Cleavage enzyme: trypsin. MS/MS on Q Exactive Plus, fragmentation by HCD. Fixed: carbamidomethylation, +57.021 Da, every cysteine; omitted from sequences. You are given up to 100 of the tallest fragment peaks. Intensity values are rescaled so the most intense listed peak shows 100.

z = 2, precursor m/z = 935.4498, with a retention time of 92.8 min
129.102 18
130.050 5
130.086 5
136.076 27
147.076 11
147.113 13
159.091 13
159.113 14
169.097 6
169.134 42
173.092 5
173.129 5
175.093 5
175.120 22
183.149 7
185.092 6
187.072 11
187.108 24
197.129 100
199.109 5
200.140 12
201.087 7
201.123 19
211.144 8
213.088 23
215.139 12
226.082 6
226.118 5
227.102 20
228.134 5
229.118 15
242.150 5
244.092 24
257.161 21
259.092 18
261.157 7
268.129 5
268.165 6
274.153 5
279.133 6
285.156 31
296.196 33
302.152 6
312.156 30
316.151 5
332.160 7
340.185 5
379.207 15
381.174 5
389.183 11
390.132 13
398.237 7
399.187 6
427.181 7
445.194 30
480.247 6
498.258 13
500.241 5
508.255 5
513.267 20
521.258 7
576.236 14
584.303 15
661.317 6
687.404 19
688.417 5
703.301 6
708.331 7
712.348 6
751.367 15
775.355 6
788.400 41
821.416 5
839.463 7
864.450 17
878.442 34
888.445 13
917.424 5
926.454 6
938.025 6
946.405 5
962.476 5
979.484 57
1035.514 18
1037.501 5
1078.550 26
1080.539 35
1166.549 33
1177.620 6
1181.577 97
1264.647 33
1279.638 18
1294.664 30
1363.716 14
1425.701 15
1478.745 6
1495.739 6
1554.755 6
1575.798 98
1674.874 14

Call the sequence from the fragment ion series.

Precursor neutral mass is 1868.885 Da (m/z 935.4498, charge state 2+).

Start at 19.018 (water plus a proton) and follow the y series from the C-terminus:
y1 175.120: +156.102 = R
y3 379.207: +204.087 = tentatively F + G, order unknown
y4 508.255: +129.048 = E
y6 708.331: +200.076 = tentatively A + E, order unknown
y7 821.416: +113.085 = L/I
y8 878.442: +57.026 = G
y9 979.484: +101.042 = T
y10 1080.539: +101.055 = T
y11 1181.577: +101.038 = T
y12 1294.664: +113.087 = L/I
y13 1425.701: +131.037 = M
y14 1554.755: +129.054 = E
Difference between MH+ and the last y ion: 315.14 = tentatively E + W, order unknown

Reading from the N-terminal end, the b series starts at a proton (1.007):
b2 187.108: +186.101 = tentatively S + V, order unknown
b3 316.151: +129.043 = E
b4 445.194: +129.043 = E
b5 576.236: +131.042 = M

From these steps alone: [gap 186.101]EEMLTTTGL[gap 200.076]E[gap 204.087]R. L stands for leucine or isoleucine, which have the same mass.

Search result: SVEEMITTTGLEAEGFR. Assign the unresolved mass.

186.101 = SV (calculated 186.100)
200.076 = EA (calculated 200.080)
204.087 = GF (calculated 204.090)
Peptide mass: 1868.883 Da (calculated).

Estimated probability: 99%
Peak identities: [(159.113, "a2"), (169.097, "b2-H2O"), (175.120, "y1"), (187.108, "b2"), (316.151, "b3"), (379.207, "y3"), (390.132, "EEM internal"), (427.181, "b4-H2O"), (445.194, "b4"), (508.255, "y4"), (576.236, "b5"), (708.331, "y6"), (821.416, "y7"), (878.442, "y8"), (926.454, "prec-H2O++"), (979.484, "y9"), (1080.539, "y10"), (1181.577, "y11"), (1294.664, "y12"), (1425.701, "y13"), (1554.755, "y14")]
Probable co-eluting peptide: VPVPDVSVVDLTCTLEK (2+), giving y1 147.113, b2 197.129, b3 296.196, y6 751.367, y7 864.450, y9 1078.550, y10 1177.620, y11 1264.647, y12 1363.716, y13 1478.745, y14 1575.798, y15 1674.874